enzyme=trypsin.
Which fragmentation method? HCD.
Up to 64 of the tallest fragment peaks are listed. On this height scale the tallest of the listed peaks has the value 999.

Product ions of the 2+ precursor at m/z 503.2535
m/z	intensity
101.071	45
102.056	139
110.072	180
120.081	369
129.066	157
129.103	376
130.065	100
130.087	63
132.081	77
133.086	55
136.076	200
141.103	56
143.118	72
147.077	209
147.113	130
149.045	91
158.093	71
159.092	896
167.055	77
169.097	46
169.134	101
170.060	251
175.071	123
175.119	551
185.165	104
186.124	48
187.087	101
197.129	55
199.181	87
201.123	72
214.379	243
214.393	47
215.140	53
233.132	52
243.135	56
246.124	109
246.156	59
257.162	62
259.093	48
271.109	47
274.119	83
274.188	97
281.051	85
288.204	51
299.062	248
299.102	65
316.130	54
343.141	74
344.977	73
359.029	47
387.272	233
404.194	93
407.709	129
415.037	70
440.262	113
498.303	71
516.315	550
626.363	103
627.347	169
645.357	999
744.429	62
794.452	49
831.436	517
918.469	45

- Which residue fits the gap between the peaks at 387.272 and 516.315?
  The gap amounts to 129.043; the matching residue is glutamate (E) at residue mass 129.043.

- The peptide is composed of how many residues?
  A total of 8 residues.

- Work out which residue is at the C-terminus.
  Arginine [R].

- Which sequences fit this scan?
  SSWEELVR [near certain, 99%]

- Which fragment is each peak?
  645.357 = y5 | 159.092 = Imm-W | 175.119 = y1 | 516.315 = y4 | 831.436 = y6 | 387.272 = y3 | 147.077 = a2 | 627.347 = y5-H2O | 102.056 = Imm-E | 407.709 = y6-NH3++ | 175.071 = b2 | 246.124 = internal SW-CO | 274.188 = y2 | 274.119 = internal SW | 343.141 = b3-H2O | 158.093 = y1-NH3 | 498.303 = y4-H2O | 257.162 = y2-NH3 | 243.135 = internal EL | 316.130 = internal WE | 215.140 = internal EL-CO | 259.093 = internal EE | 918.469 = y7

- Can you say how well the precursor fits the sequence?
  Theoretical m/z = 503.2536, thus error = -0.3 ppm.

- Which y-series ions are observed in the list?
  y1, y2, y3, y4, y5, y6 and y7.

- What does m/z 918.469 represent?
  It is y7 at m/z 918.469: the last 7 residues (SWEELVR), charge 1+.

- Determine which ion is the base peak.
  That peak, m/z 645.357, is y5: the last 5 residues (EELVR), charge 1+.